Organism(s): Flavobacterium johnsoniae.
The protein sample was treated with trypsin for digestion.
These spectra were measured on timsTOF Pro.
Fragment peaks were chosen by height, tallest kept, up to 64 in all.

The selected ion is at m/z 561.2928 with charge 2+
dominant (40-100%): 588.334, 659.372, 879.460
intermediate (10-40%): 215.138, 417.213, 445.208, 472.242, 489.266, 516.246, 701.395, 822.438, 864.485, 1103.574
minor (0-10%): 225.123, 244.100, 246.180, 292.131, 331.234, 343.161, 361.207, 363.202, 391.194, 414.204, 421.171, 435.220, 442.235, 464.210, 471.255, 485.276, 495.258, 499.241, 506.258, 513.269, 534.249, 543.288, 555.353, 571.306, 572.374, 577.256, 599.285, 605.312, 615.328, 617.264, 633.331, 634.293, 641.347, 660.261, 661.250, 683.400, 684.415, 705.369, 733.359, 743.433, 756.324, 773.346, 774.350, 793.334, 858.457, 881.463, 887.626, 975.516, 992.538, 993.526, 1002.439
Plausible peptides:
1) ELGYAVQDVK (prob. 0.99)
Mods: none
Theoretical neutral mass: 1120.5764 Da
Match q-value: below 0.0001
Measured neutral mass: 1120.571 Da
Annotation:
  215.138 a2+
  225.123 b2-H2O+
  246.180 y2+
  292.131 GYA internal
  343.161 VQD internal
  361.207 y3+
  391.194 GYAV internal
  445.208 b4-H2O+
  471.255 y4-H2O+
  472.242 y4-NH3+
  489.266 y4+
  506.258 a5+
  516.246 b5-H2O+
  534.249 b5+
  571.306 y5-NH3+
  588.334 y5+
  633.331 b6+
  659.372 y6+
  822.438 y7+
  879.460 y8+
  975.516 y9-NH3+
  992.538 y9+
Probable second peptide in the scan: QEYEQLIAK (2+), giving y3+ 331.234, b3+ 421.171, y5+ 572.374, y7+ 864.485, y8+ 993.526